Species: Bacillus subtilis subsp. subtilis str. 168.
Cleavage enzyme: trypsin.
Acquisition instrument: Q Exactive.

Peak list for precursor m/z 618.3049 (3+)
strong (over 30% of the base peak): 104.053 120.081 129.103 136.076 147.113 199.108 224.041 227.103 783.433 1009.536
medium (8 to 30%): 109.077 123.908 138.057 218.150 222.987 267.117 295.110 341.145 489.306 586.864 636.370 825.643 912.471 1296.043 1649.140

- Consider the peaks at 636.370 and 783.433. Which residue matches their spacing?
  Between the peaks lies a gap of 147.063, matching phenylalanine (F), for which the residue mass is 147.068.

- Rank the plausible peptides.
  M(ox)FYLAMAPEFFGTIAK (prob. 0.90); alternatively MFYLAM(ox)APEFFGTIAK (prob. 0.05)
The peaks do not settle the modification site.

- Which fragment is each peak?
  120.08 F immonium | 227.10 internal-PE | 199.11 internal-PE-CO | 783.43 y7 | 147.11 y1 | 129.10 y1-H2O | 136.08 Y immonium | 104.05 M immonium | 1009.54 y9 | 218.15 y2 | 489.31 y5 | 912.47 y8 | 636.37 y6 | 295.11 b2 | 267.12 a2